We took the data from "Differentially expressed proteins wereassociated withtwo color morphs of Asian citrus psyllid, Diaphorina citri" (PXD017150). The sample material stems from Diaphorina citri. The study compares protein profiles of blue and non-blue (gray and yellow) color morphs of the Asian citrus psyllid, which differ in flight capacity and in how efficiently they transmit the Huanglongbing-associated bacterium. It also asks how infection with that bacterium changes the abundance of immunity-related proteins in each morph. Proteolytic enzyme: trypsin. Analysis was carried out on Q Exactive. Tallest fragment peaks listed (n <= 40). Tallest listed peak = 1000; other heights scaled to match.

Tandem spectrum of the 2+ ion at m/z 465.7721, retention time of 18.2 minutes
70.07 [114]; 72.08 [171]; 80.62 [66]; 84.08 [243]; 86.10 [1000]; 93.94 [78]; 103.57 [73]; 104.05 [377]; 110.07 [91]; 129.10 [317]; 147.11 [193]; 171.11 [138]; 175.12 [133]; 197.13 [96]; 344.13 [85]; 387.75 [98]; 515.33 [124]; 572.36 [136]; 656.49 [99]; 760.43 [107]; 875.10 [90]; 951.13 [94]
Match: LGSTGQLVR, 99%
Formula: C39H71N13O13 | Calculated monoisotopic mass: 929.5294 Da | Mass error: +0.2 ppm | Cleavages seen: 4 of 8 | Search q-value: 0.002 | Source protein: Probable 4-coumarate--CoA ligase 1 (LOC103505627, A0A3Q0IPY3) | Residues: 237-245 | Stretches of unproven order: L1-G2, S3-T4, Q6-V8
Peak identities: 72.08 -> immonium V; 86.10 -> immonium L/I; 171.11 -> b(2); 175.12 -> y(1); 515.33 -> y(4); 572.36 -> y(5); 760.43 -> y(7)